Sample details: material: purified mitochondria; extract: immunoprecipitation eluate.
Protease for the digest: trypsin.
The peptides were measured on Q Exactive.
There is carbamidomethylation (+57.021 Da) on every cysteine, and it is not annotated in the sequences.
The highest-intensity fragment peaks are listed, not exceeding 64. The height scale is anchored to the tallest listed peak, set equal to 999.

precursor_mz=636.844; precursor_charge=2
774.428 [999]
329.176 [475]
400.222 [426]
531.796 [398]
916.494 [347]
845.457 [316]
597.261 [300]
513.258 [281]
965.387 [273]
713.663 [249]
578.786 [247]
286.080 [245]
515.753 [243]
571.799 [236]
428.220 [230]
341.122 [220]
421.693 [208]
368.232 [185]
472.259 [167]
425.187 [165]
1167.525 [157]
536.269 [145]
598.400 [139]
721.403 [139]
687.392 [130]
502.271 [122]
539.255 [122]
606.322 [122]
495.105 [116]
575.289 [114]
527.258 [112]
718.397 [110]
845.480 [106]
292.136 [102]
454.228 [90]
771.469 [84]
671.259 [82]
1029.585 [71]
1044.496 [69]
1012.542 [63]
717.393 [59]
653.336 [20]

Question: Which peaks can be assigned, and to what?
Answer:
ion	m/z
y7	774.43
a5	400.22
y9	916.49
y8	845.46
b5	428.22
y10	1029.59
y10-NH3	1012.54
y6	717.39
b8	653.34

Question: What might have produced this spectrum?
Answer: GADLAAGPGLQFR (0.99)